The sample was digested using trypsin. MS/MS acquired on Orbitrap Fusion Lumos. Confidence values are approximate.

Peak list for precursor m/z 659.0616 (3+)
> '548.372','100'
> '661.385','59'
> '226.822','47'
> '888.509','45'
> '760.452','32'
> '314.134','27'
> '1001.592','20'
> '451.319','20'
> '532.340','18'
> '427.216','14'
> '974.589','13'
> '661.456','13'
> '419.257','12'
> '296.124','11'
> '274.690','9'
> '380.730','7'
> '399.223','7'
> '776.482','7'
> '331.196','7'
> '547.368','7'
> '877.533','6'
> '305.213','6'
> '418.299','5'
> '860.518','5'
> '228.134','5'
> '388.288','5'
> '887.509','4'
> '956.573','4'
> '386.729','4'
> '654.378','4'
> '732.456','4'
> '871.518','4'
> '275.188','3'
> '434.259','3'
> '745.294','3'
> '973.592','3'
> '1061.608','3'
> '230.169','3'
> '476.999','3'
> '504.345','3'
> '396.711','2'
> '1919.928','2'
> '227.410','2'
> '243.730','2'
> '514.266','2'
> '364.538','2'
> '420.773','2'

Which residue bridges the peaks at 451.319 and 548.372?
The spacing comes out at 97.053. That corresponds to proline (P), residue mass 97.053.

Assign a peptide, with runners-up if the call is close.
1. (+304.21)-NIEVQLPTDLPK(+304.21) (prob. 99%)

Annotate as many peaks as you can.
{"228.134": "int(VQ)", "274.690": "y(2)^2", "296.124": "int(PTD-18)", "305.213": "intact tag", "314.134": "int(PTD)", "419.257": "b(1)", "427.216": "int(LPTD)", "451.319": "y(1)", "504.345": "a(2)", "532.340": "b(2)", "548.372": "y(2)", "661.385": "b(3)", "661.456": "y(3)", "732.456": "a(4)", "760.452": "b(4)", "776.482": "y(4)", "860.518": "a(5)", "877.533": "y(5)", "888.509": "b(5)", "956.573": "y(6)-18", "974.589": "y(6)", "1001.592": "b(6)"}